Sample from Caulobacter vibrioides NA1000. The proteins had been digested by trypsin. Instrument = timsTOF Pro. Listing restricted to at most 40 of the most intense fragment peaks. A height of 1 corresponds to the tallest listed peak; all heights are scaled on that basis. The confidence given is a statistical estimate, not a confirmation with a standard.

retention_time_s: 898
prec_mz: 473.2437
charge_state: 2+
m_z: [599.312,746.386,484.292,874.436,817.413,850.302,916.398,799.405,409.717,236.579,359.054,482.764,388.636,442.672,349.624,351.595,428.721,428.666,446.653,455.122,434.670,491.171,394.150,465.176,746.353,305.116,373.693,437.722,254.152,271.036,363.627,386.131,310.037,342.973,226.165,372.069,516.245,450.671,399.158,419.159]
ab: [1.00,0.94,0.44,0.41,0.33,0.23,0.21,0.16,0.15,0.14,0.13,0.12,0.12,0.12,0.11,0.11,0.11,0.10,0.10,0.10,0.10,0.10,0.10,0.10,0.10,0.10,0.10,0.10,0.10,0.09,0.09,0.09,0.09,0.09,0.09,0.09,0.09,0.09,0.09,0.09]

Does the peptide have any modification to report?
Negative.

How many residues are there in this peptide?
Residues: 9.

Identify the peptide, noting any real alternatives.
AGAFDSIHK 99%

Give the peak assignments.
| m/z | ion |
|---|---|
| 484.292 | y4 |
| 599.312 | y5 +D |
| 746.386 | y6 +F |
| 373.693 | y6²⁺ |
| 817.413 | y7 +A |
| 874.436 | y8 +G |
| 437.722 | y8²⁺ |
| 799.405 | y7-H2O |
| 428.721 | y8-H2O²⁺ |

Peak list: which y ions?
y4, y5, y6, y7 and y8.

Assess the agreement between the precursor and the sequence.
The mass error is +1.3 ppm, as the calculated m/z is 473.2431.